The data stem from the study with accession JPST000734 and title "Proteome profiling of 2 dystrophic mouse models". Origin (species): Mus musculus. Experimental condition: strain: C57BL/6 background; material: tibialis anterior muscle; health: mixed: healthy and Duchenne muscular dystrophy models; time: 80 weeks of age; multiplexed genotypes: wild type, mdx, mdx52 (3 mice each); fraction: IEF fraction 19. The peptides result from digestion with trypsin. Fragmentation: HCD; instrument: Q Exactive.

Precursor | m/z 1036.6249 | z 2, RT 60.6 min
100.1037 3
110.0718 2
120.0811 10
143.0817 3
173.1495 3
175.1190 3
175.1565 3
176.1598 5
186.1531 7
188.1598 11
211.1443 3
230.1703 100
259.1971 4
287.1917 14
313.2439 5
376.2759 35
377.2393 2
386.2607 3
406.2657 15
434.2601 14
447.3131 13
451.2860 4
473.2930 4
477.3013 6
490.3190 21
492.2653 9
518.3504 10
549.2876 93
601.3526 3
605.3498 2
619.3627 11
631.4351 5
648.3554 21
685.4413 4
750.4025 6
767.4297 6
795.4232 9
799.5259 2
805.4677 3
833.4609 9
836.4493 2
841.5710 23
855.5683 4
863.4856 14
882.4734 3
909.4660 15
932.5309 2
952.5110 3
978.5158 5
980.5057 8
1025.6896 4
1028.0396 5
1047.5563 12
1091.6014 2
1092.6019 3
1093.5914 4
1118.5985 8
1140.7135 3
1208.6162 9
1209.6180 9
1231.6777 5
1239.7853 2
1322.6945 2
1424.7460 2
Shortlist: {"[TMT6plex]-FDIK[Succinyl]VDAIPLLAAK[TMT6plex]": 0.90}
Elemental formula: C92[13C]8H164N18[15N]2O26
Monoisotopic mass: 2071.2335 Da
Precursor mass error: +0.9 ppm
Bonds covered: 12 of 13
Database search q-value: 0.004
Source protein: Nebulin (Neb, A0A571BF58)
Species: Mus musculus
Matched peaks: 120.0811 = imm. F, 230.1703 = intact tag, 376.2759 = y1, 377.2393 = b1, 447.3131 = y2, 492.2653 = b2, 518.3504 = y3, 605.3498 = b3, 631.4351 = y4, 805.4677 = a4, 833.4609 = b4, 841.5710 = y6, 932.5309 = b5, 1025.6896 = y8, 1047.5563 = b6, 1118.5985 = b7, 1140.7135 = y9, 1231.6777 = b8, 1239.7853 = y10